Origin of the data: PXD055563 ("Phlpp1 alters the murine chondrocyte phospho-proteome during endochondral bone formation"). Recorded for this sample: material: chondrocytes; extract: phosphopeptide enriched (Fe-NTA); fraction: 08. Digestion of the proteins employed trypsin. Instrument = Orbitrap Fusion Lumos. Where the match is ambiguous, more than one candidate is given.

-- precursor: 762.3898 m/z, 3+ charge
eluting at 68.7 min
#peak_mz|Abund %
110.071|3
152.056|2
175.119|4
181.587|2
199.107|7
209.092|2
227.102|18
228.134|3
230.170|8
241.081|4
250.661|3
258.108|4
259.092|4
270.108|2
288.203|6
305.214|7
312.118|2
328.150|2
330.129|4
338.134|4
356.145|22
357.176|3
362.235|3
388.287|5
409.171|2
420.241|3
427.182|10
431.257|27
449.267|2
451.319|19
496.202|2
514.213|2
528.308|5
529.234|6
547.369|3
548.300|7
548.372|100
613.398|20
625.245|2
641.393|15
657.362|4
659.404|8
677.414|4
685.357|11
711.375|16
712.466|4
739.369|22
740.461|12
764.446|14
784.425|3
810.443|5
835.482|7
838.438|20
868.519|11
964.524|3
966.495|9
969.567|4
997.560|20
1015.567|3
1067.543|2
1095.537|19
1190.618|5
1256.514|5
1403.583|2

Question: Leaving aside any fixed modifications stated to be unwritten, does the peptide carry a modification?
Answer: Affirmative: a TMTpro tag on the N-terminus, phosphorylation on S2 and a TMTpro tag on K15.

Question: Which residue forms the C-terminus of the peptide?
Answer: Lysine, symbol K.

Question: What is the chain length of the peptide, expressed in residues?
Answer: The peptide has 15 residues.

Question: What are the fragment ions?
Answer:
y1	451.319
y2	548.372
y3	677.414
y4	764.446
y5	835.482
y6	964.524
y8	1190.618
b1	362.235
b2	529.234
b4	739.369
b5	838.438
b6	966.495
b7	1095.537
y3-H2O	659.404
b2-H3PO4	431.257
b3-H3PO4	528.308
b4-H3PO4	641.393
b5-H3PO4	740.461
b6-H3PO4	868.519
b7-H3PO4	997.560
a4	711.375
a5	810.443
a7	1067.543
internal-EP-CO	199.107
internal-EP-H2O	209.092
internal-EP	227.102
internal-VQ	228.134
internal-EE-H2O	241.081
internal-QE	258.108
internal-EE	259.092
internal-EEA-H2O	312.118
internal-EEA	330.129
internal-EPE-H2O	338.134
internal-EPE	356.145
internal-VQE	357.176
internal-PEEA	427.182
internal-PEEAS	514.213
tag ion	305.214

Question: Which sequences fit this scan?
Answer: (+304.21)-GS(+79.97)PIVQEPEEASEPK(+304.21) - confident

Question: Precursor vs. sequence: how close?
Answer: Calculation gives m/z 762.3901, hence an error of -0.4 ppm.

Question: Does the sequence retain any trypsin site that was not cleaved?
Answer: No site was missed.

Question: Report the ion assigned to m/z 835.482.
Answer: m/z 835.482: y5, the last 5 residues (ASEPK), charge 1+.